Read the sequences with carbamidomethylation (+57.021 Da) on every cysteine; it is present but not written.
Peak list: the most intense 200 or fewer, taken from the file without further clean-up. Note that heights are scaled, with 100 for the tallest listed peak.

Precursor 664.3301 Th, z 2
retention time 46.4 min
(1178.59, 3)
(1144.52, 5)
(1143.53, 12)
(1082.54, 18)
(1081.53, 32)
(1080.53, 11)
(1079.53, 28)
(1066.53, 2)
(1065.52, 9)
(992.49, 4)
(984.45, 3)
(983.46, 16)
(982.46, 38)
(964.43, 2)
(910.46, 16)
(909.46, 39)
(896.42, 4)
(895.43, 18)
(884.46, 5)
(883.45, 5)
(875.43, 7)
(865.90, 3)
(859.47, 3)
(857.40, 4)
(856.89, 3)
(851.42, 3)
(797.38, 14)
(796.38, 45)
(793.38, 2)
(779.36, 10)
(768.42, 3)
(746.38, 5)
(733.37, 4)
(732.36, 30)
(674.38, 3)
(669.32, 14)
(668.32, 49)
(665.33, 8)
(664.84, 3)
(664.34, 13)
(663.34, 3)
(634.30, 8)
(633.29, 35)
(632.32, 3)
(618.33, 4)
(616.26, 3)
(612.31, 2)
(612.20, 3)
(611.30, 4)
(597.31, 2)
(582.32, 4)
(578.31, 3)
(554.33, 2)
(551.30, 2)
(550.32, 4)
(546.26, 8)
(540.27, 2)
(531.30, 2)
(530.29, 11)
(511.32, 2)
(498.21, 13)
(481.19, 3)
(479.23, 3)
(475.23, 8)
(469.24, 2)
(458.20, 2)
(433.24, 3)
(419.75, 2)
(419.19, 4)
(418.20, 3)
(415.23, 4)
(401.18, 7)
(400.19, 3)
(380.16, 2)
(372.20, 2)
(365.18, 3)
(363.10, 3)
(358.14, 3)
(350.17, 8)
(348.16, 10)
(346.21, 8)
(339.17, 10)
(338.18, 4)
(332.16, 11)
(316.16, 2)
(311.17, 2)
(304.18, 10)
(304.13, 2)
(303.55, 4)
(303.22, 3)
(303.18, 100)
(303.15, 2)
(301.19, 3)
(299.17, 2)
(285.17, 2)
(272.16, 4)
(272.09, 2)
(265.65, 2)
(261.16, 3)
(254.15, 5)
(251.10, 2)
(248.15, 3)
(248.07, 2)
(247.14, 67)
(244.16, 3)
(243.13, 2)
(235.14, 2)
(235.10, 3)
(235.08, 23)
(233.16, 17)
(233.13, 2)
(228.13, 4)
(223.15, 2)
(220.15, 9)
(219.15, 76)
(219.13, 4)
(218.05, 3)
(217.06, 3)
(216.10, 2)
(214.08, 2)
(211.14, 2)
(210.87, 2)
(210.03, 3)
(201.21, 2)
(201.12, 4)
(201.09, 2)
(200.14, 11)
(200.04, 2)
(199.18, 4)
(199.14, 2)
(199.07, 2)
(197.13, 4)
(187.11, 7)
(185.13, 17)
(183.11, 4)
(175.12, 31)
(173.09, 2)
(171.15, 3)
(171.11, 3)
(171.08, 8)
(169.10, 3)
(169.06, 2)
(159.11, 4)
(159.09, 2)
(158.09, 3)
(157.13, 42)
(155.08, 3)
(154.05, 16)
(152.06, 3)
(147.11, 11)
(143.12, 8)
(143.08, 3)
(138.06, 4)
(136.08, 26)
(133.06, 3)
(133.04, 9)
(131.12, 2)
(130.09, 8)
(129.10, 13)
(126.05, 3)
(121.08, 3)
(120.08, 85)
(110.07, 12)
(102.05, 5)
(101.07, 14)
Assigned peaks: 175.12 y1, 338.18 y2, 498.21 y3, 611.30 y4, 668.32 y5, 796.38 y6, 909.46 y7, 1143.53 y9, 185.13 b2, 272.16 b3, 419.19 b4, 158.09 y1-NH3, 481.19 y3-NH3, 779.36 y6-NH3, 992.49 y8-CH4SO, 1079.53 y9-CH4SO, 254.15 b3-H2O, 401.18 b4-H2O, 157.13 a2, 244.16 a3, 299.17 int LQG, 348.16 int ISM[+15.9949], 101.07 Imm-Q, 133.04 Imm-C(cam), 136.08 Imm-Y, 669.32 y5 isotope, 797.38 y6 isotope, 910.46 y7 isotope, 1080.53 y9-CH4SO isotope
Proposed sequence: AISM[+15.9949]LQGLCYR
Estimated probability: 99%
Chemical formula: C56H94N16O17S2
Precursor error: +2.4 ppm
Intensity explained: 29%
Backbone bonds with an ion: 9 of 10
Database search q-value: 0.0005
From protein: Latent-transforming growth factor beta-binding protein 2 (LTBP2, Q14767)
Observed mass: 1326.646 Da
Stretches of unproven order: A1-I2

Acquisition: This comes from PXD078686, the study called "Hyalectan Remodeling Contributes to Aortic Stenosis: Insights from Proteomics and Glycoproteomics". Species: Homo sapiens. Experimental condition: material: aortic valve leaflet; extract: 4 M guanidine hydrochloride extract (core matrisome), deglycosylated. Digestion protease: trypsin. The instrument in this experiment was Q Exactive HF; ions were fragmented by HCD.